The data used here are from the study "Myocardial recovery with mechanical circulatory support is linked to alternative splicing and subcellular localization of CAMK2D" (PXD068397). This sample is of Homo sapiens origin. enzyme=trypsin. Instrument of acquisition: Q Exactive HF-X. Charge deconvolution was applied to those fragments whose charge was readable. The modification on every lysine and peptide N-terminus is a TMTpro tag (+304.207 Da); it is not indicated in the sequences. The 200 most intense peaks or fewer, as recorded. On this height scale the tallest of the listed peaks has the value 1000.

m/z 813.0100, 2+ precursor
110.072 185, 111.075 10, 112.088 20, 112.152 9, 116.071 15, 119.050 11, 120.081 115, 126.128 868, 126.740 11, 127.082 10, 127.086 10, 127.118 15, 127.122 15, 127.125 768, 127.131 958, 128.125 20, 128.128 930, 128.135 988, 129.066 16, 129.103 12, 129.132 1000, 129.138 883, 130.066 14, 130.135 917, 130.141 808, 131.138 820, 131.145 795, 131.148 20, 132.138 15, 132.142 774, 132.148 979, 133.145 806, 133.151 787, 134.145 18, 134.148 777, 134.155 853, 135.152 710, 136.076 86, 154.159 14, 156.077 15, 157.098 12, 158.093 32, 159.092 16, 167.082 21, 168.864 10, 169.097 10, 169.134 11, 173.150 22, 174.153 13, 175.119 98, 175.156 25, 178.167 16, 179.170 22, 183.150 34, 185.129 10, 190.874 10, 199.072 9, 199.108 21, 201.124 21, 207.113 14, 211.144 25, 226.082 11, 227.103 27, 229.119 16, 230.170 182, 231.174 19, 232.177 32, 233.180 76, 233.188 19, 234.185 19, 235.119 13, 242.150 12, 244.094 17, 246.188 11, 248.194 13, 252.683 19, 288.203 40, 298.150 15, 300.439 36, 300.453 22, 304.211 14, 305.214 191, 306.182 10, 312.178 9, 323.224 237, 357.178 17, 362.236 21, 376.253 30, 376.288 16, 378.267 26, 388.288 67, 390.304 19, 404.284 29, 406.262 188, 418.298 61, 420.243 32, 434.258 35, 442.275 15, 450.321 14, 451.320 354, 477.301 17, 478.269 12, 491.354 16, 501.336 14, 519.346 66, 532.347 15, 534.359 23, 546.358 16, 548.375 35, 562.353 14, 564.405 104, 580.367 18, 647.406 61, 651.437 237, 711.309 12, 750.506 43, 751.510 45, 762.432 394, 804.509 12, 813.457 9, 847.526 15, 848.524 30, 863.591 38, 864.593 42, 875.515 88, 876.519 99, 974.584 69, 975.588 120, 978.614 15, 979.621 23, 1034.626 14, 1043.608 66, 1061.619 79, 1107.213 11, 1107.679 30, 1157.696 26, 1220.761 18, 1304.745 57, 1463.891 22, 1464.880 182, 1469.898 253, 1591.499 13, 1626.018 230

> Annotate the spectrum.
129.132 (reporter), 128.135 (reporter), 132.148 (reporter), 127.131 (reporter), 128.128 (reporter), 130.135 (reporter), 129.138 (reporter), 126.128 (reporter), 134.155 (reporter), 131.138 (reporter), 130.141 (reporter), 133.145 (reporter), 131.145 (reporter), 133.151 (reporter), 134.148 (reporter), 132.142 (reporter), 127.125 (reporter), 135.152 (reporter), 762.432 (b4), 451.320 (y1), 651.437 (y3), 305.214 (whole tag), 406.262 (b1), 564.405 (y2), 876.519 (b5 M+1), 875.515 (b5), 1061.619 (b7), 974.584 (b6), 1043.608 (b7-H2O), 519.346 (b2), 647.406 (b3), 750.506 (y4), 864.593 (y5 M+1), 863.591 (y5), 378.267 (a1), 128.125 (reporter), 131.148 (reporter), 134.145 (reporter), 357.178 (internal-IQD), 491.354 (a2), 132.138 (reporter), 847.526 (a5), 978.614 (y6), 127.122 (reporter), 501.336 (b2-H2O)

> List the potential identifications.
TIQDLVSLK - 0.99

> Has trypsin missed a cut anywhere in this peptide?
None present.